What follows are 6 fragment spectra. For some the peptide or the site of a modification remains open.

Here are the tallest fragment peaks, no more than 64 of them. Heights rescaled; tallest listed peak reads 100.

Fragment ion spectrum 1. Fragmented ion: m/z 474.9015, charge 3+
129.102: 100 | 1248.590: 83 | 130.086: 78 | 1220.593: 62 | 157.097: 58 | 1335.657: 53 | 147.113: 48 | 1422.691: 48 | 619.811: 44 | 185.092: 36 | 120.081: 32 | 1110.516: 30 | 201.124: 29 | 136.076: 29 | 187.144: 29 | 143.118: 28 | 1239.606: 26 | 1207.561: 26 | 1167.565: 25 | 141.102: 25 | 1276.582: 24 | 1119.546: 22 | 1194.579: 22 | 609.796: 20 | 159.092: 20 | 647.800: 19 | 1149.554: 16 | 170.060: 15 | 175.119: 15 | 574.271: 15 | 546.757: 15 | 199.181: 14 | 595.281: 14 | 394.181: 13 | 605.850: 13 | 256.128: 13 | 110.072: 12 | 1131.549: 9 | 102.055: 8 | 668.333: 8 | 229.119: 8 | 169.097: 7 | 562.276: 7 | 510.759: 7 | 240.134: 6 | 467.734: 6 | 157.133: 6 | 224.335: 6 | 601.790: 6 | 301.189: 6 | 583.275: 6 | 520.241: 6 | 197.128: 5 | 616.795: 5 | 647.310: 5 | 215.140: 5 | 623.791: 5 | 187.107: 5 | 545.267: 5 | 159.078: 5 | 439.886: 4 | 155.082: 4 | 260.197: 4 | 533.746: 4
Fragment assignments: nothing assigned
Candidate sequences: unidentified

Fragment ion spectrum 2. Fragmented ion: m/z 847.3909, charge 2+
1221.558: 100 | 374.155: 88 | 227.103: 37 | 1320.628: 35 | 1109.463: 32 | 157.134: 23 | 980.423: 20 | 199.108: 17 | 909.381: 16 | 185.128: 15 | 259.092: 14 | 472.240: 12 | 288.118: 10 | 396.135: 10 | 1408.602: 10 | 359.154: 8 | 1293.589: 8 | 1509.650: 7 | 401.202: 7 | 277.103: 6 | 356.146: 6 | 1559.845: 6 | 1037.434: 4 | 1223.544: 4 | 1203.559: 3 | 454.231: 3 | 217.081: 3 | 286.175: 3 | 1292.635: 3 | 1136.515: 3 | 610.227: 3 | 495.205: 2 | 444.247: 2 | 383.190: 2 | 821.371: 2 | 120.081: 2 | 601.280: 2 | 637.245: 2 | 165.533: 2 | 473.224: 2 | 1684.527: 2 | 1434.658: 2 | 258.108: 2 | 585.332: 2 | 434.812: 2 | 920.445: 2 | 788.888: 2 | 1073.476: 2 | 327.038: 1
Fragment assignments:
277.103  y2+
374.155  y3+
473.224  y4+
610.227  y5+
909.381  y8+
980.423  y9+
1109.463  y10+
1293.589  y12+
1408.602  y13+
1509.650  y14+
185.128  b2+
286.175  b3+
401.202  b4+
472.240  b5+
585.332  b6+
1221.558  b12+
1320.628  b13+
259.092  y2-H2O+
356.146  y3-H2O+
383.190  b4-H2O+
454.231  b5-H2O+
1203.559  b12-H2O+
157.134  a2+
444.247  a5+
1292.635  a13+
199.108  internal PE-CO
217.081  internal TD
227.103  internal PE
258.108  internal EAG
288.118  internal TDA
Candidate sequences:
1) AITDAIEAGELDVPEE and a sodium ion in place of a proton (+21.982 Da), position not fixed by the fragments	strong

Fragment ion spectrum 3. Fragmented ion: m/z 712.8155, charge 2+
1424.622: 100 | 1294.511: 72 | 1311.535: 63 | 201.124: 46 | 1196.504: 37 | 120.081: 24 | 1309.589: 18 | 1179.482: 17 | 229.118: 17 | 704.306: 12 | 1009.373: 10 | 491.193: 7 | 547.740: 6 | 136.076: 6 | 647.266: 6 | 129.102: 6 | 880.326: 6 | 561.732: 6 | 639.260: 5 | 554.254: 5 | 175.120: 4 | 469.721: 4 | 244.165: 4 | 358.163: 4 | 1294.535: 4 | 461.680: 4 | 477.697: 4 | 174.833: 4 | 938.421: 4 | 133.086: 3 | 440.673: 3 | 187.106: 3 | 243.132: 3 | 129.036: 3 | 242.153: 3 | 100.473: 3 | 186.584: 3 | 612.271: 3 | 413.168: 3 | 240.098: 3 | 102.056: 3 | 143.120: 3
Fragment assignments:
1196.504  y10+
1309.589  y11+
229.118  b2+
358.163  b3+
880.326  b7+
1009.373  b8+
1179.482  b10+
201.124  a2+
704.306  p-NH3++
1424.622  p+
102.056  E immonium
Candidate sequences:
1) DLEELQNEIGNI and a calcium ion in place of two protons (+37.947 Da), position not fixed by the fragments	strong

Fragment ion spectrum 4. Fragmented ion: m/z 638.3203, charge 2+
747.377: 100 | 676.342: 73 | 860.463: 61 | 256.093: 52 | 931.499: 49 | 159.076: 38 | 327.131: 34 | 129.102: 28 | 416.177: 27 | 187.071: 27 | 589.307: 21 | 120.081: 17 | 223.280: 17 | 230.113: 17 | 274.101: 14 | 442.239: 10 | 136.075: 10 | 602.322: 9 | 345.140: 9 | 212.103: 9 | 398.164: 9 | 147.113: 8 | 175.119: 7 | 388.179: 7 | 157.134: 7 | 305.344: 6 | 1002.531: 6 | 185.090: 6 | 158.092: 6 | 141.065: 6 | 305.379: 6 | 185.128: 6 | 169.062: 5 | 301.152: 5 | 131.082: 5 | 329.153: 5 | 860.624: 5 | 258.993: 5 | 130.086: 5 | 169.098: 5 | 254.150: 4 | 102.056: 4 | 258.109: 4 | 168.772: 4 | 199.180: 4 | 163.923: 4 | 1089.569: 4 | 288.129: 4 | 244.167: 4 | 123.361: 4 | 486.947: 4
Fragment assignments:
175.119  y1+
329.153  y3+
442.239  y4+
589.307  y5+
676.342  y6+
747.377  y7+
860.463  y8+
931.499  y9+
1002.531  y10+
1089.569  y11+
187.071  b2+
274.101  b3+
345.140  b4+
416.177  b5+
158.092  y1-NH3+
169.062  b2-H2O+
256.093  b3-H2O+
327.131  b4-H2O+
398.164  b5-H2O+
159.076  a2+
388.179  a5+
157.134  internal AL-CO
185.128  internal AL
212.103  internal ASA-H2O
230.113  internal ASA
301.152  internal ASAA
120.081  F immonium
Candidate sequences:
1) DASAALASFIN[Ammonia-loss]GR	moderate

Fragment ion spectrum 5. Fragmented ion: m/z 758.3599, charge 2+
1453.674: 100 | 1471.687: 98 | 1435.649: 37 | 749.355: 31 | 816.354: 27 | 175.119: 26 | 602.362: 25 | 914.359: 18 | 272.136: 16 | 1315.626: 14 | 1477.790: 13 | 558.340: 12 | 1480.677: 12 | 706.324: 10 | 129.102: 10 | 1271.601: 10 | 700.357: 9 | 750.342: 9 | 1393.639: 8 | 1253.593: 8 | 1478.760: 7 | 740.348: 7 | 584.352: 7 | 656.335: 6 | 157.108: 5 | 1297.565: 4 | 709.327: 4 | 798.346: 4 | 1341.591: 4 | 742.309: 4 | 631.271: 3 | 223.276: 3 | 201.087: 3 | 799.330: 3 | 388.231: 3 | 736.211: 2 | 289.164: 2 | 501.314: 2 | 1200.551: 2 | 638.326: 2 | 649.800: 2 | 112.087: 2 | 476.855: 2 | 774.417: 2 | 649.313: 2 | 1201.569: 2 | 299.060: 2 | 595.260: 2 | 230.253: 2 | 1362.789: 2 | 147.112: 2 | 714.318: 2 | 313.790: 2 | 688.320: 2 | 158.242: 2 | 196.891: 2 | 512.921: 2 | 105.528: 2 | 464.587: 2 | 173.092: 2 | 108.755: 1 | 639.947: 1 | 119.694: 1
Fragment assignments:
175.119  y1+
289.164  y2+
388.231  y3+
501.314  y4+
602.362  y5+
774.417  y7+
1315.626  y11+
201.087  b2+
742.309  b6+
799.330  b7+
914.359  b8+
1341.591  b12+
157.108  y1-H2O+
272.136  y2-NH3+
584.352  y5-H2O+
700.357  y6-NH3+
649.313  y11-H2O++
649.800  y11-NH3++
173.092  a2+
714.318  a6+
749.355  p-H2O++
112.087  R-NH3 immonium
Candidate sequences:
1) AEVKFEGDTLVNR + a calcium ion in place of two protons (+37.947 Da) (site open)	strong

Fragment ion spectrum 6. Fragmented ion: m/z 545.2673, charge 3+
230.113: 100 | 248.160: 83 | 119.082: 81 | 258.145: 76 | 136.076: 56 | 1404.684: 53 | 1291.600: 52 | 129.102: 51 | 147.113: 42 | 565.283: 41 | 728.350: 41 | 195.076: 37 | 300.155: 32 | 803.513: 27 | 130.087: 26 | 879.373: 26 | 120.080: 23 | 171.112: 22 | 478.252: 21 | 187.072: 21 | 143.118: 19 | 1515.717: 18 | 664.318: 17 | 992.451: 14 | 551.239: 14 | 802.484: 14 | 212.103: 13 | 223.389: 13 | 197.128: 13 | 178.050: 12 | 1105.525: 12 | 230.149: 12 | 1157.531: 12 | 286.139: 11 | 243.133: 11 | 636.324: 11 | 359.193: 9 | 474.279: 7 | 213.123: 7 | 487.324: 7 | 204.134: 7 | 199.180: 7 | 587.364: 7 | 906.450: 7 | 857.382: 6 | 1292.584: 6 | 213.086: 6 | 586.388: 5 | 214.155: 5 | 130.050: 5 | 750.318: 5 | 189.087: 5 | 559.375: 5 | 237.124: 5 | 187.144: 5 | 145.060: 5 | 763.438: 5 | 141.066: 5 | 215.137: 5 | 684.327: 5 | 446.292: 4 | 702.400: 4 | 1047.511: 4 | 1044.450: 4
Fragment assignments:
147.113  y1+
248.160  y2+
478.252  y4+
565.283  y5+
728.350  y6+
879.373  y7+
992.451  y8+
1105.525  y9+
1291.600  y11+
1404.684  y12+
230.113  b2+
906.450  b8+
129.102  y1-H2O+
130.087  y1-NH3+
230.149  y2-H2O+
359.193  y3-H2O+
1515.717  y13-NH3+
212.103  b2-H2O+
213.086  b2-NH3+
143.118  internal IG-CO
171.112  internal IG
187.072  internal GE
189.087  internal ST
215.137  internal EL-CO
243.133  internal EL
300.155  internal IGE
136.076  Y immonium
Candidate sequences:
1) TQIGELLEYSTETK + a sodium ion in place of a proton (+21.982 Da) (site open)	strong

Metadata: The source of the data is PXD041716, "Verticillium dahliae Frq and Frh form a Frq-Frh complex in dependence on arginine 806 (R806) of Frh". The material is from Verticillium dahliae JR2. The proteins underwent trypsin digestion. Instrument of acquisition: Q Exactive HF. Note that fragments of known charge are reported as if singly charged.